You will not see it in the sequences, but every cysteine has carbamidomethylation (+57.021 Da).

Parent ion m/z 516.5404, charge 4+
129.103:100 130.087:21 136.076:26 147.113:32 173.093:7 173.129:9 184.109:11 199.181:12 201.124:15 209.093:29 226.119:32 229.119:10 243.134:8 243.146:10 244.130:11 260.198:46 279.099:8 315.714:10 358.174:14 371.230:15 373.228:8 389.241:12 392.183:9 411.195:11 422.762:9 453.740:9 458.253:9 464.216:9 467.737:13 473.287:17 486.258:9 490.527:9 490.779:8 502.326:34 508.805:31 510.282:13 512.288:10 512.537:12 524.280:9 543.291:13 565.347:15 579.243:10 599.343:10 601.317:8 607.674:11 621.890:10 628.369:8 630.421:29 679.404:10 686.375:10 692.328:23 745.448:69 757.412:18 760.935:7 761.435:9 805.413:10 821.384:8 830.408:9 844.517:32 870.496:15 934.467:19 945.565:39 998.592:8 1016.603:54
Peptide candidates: unassigned
Neutral mass: 2062.132 Da

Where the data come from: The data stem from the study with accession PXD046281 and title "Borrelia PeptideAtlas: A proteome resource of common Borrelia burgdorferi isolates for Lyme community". The sample analysed here came from Borreliella burgdorferi. Sample conditions: run type: fraction series; strain: B31-5A4; extract: total proteome, high pH reversed-phase fractionation; fraction: fraction 6.